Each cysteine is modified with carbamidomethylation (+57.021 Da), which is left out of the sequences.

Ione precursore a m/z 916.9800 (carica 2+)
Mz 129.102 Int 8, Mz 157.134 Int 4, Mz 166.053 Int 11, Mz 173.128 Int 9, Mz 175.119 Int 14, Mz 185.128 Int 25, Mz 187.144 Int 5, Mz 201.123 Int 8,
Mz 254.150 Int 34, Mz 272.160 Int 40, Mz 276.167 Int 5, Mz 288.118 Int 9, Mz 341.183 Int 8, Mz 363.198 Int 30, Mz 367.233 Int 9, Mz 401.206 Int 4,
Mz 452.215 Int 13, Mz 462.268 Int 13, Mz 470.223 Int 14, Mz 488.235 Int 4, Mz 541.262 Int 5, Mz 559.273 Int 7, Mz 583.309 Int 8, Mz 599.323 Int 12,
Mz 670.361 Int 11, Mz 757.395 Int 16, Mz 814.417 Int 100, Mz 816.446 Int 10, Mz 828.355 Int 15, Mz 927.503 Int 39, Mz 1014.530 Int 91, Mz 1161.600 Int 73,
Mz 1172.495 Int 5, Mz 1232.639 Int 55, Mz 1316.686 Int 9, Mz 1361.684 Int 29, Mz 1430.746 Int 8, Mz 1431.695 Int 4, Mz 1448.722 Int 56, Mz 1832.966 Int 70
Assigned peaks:
ion	m/z
y1 +R	175.119
y2 +T	276.167
y3 +S	363.198
y4 +V	462.268
y5 +H	599.323
y6 +A	670.361
y7 +S	757.395
y8 +G	814.417
y9 +I	927.503
y10 +S	1014.530
y11 +F	1161.600
y12 +A	1232.639
y13 +E	1361.684
y14 +S	1448.722
b2 +IA	185.128
b3 +S	272.160
y14-NH3	1431.695
b3-H2O	254.150
b4-H2O	367.233
b6-H2O	583.309
a2	157.134
internal-SL-CO	173.128
internal-SL	201.123
internal-SEA	288.118
internal-LSEA	401.206
Peptide candidates:
* IASLSEAFSIGSAHVSTR	99%
PTMs: none
Molecular formula: C79H129N23O27
Calculated monoisotopic mass: 1831.9428 Da
Mass error: +1.4 ppm
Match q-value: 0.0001
Protein match: Putative ferredoxin-dependent sulfite reductase (sir, A0A060HMR1)
Residues: 93-110
Measured neutral mass: 1831.945 Da
Order not shown by the fragments: I1-A2

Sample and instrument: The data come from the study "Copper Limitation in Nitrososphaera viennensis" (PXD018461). The sample derives from Nitrososphaera viennensis EN76. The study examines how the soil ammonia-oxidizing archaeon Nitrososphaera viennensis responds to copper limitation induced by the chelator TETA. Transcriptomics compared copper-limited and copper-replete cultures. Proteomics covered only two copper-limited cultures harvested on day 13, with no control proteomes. Sample conditions: strain: EN76; material: cells; treatment: copper limitation (TETA chelator); time: 13 days; extract: TRIzol protein extract. enzyme=trypsin. Instrument used: Q Exactive Plus. Processing: isotope clusters collapsed and converted to charge 1; other peaks left as measured.